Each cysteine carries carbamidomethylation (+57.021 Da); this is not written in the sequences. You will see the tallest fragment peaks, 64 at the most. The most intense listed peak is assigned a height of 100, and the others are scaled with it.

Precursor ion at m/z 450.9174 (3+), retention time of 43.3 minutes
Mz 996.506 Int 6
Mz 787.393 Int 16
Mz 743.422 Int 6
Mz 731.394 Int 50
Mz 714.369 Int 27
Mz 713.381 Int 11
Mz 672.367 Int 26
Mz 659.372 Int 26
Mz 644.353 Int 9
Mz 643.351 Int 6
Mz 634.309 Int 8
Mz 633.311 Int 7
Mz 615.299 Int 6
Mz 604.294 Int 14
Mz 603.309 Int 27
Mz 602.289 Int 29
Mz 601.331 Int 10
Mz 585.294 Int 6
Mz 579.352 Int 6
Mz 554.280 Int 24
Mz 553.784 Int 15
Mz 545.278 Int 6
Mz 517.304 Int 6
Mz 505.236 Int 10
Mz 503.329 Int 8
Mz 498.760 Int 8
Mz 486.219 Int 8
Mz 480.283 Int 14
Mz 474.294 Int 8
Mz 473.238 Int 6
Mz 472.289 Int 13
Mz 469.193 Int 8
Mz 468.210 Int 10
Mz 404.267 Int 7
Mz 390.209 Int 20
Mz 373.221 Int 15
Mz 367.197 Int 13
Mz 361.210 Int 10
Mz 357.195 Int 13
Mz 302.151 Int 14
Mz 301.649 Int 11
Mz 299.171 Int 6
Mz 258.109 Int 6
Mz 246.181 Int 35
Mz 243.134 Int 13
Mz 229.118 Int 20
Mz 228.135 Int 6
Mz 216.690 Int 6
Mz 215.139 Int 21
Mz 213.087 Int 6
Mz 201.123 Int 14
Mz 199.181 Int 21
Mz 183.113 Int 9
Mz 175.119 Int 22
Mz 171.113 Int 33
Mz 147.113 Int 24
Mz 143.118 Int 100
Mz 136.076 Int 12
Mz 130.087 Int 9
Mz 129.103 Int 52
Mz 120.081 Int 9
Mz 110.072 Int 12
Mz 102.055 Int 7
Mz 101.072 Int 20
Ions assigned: 175.119 [y1 +R] | 404.267 [y3 +TK] | 503.329 [y4 +V] | 996.506 [y8] | 498.760 [y8²⁺] | 553.784 [y9-H2O²⁺] | 554.280 [b5-NH3] | 199.181 [a2] | 101.072 [immonium Q] | 102.055 [immonium E] | 136.076 [immonium Y]
Match: LLQSENYVTKR
Match confidence: 0.75
Other contenders: LKGESQQVLGYK via the M+1 peak (0.05)
The evidence is split between these peptides.

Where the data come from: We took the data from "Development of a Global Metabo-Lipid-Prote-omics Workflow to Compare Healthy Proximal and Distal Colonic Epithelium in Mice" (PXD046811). This one is from Mus musculus. The sample: genotype: wild type; health: healthy. The proteins had been digested by trypsin. Peptides were fragmented with HCD and the spectra were recorded on Q Exactive HF-X.